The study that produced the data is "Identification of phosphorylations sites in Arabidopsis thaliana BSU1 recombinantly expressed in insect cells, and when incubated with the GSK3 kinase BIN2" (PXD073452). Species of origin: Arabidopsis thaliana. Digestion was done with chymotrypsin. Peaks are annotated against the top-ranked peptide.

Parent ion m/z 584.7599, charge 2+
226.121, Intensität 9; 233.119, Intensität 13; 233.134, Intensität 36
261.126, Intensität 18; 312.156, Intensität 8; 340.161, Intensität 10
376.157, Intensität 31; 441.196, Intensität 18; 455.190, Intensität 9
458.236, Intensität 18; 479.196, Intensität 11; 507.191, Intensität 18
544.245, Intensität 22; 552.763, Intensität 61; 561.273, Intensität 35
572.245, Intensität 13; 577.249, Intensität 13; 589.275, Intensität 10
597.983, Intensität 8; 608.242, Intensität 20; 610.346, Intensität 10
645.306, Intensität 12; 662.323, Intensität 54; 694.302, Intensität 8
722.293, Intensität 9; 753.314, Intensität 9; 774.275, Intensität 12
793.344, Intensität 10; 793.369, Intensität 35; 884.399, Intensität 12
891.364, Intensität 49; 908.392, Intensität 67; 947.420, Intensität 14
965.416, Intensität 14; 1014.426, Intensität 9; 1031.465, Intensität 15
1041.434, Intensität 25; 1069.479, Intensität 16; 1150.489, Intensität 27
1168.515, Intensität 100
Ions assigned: 233.134 (a2), 261.126 (b2), 312.156 (b3-CH4SO), 376.157 (b3), 458.236 (internal TNNK), 479.196 (a4), 507.191 (b4), 544.245 (y4-NH3), 552.763 (prec-CH4SO^2), 561.273 (y4), 608.242 (b5), 645.306 (y5-NH3), 662.323 (y5), 722.293 (b6), 793.369 (y6), 891.364 (y7-NH3), 908.392 (y7), 1168.515 (prec)
Proposed peptide: M[Oxidation]LDMTNNKW
Conf.: 99%
Lower-ranked matches: none
PTMs: oxidation on M1
Calculated mass: 1167.5053 Da
Mass error: -0.0 ppm
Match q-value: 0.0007
Observed mass: 1167.505 Da
Order taken from the database: M1-L2, N7-W9